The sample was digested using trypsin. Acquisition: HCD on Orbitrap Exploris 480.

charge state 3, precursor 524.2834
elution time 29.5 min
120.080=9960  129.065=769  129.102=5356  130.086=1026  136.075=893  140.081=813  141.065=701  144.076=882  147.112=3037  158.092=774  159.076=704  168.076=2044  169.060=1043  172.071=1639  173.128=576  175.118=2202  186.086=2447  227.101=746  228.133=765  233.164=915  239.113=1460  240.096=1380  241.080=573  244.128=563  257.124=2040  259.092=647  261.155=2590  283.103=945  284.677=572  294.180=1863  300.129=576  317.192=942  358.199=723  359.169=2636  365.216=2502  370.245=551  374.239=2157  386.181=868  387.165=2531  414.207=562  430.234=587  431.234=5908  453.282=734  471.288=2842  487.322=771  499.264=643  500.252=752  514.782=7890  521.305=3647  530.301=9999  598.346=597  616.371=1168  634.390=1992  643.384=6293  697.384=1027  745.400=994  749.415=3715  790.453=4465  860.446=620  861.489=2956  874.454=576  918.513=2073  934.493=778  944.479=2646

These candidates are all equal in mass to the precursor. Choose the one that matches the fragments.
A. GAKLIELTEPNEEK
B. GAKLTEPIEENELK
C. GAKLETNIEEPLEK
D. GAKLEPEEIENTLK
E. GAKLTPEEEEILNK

E fits best. Looking at matched b and y ions, we get 3 for A, 6 for B, 3 for C, 3 for D and 12 for E.

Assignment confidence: good
Annotation: b3-H2O++ = 120.080 | y1-H2O = 129.102 | y1 = 147.112 | b5 = 471.288 | y2 = 261.155 | y3 = 374.239 | y5 = 616.371 | b7 = 697.384 | y1-NH3 = 130.086 | y6 = 745.400 | y4 = 487.322 | b2 = 129.065 | b5-H2O = 453.282 | y5-H2O = 598.346 | y7 = 874.454 | b6++ = 284.677 | y2-NH3 = 244.128 | b4 = 370.245
Likely also present: QGAFLVNAAR/2 at m/z 523.79, with y1 = 175.118 | b2 = 186.086 | b3 = 257.124 | y3 = 317.192 | y4 = 431.234 | y5 = 530.301 | y6 = 643.384 | y7 = 790.453 | y8 = 861.489 | y9 = 918.513